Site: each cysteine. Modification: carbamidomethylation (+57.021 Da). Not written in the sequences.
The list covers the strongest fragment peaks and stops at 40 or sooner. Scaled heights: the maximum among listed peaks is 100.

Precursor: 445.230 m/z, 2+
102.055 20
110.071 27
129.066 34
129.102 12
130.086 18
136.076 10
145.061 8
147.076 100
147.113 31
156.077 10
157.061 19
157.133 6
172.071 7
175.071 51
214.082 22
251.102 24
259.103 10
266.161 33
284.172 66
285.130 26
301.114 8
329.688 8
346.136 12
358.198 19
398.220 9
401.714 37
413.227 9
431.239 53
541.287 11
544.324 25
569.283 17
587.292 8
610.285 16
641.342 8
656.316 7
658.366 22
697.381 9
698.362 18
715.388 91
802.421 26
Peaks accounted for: 147.076 a2; 715.388 y6; 284.172 y2; 431.239 y3; 175.071 b2; 401.714 y7++; 266.161 y2-H2O; 147.113 y1; 110.071 immonium H; 802.421 y7; 544.324 y4; 214.082 b3-H2O; 658.366 y5; 157.061 b2-H2O; 358.198 y6++; 698.362 y6-NH3; 130.086 y1-NH3; 346.136 b4; 129.102 y1-H2O; 259.103 int SGN; 398.220 int IFH; 413.227 y3-H2O; 641.342 y5-NH3; 145.061 int SG; 329.688 y5++; 172.071 int GN
Best hit: SSGNIFHK, high
PTMs: none | Formula: C39H60N12O12 | Intensity explained: 78% | Cleavages seen: 7 of 7 | Residues the ladder does not order: none

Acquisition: The sample: run type: standard. Peptides were fragmented with HCD. Origin: chemical peptide synthesis.